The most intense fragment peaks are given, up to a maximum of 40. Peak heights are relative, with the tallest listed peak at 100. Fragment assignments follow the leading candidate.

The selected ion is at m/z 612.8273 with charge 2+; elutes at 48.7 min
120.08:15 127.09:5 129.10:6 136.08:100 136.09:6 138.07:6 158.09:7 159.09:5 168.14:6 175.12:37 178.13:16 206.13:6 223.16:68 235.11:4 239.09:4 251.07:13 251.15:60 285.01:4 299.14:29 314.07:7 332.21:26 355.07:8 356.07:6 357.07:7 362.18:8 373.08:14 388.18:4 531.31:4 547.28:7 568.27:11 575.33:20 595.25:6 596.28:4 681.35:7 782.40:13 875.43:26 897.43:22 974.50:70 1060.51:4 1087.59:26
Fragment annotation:
175.12 → y1 +R
575.33 → y4 +IWT
875.43 → y7 +GQD
974.50 → y8 +V
1087.59 → y9 +L
251.15 → b2 +HL
158.09 → y1-NH3
332.21 → b3-H2O
223.16 → a2
159.09 → imm. W
Ranking:
- HLVGQDIWTR (99%)
Modifications: none; Calculated mass: 1223.6411 Da; Mass error: -0.9 ppm; Bonds covered: 5 of 9; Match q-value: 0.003; Protein match: 5'-3' exoribonuclease 1 (PTSG_06722, F2UEL5); Species: Salpingoeca rosetta; Neutral mass: 1223.640 Da

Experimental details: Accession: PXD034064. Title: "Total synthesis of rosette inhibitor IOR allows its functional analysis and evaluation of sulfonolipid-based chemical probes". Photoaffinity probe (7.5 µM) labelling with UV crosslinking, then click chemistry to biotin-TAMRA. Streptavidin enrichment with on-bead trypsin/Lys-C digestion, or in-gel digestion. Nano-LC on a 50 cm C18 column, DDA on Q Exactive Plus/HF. Proteins were proteolysed with trypsin.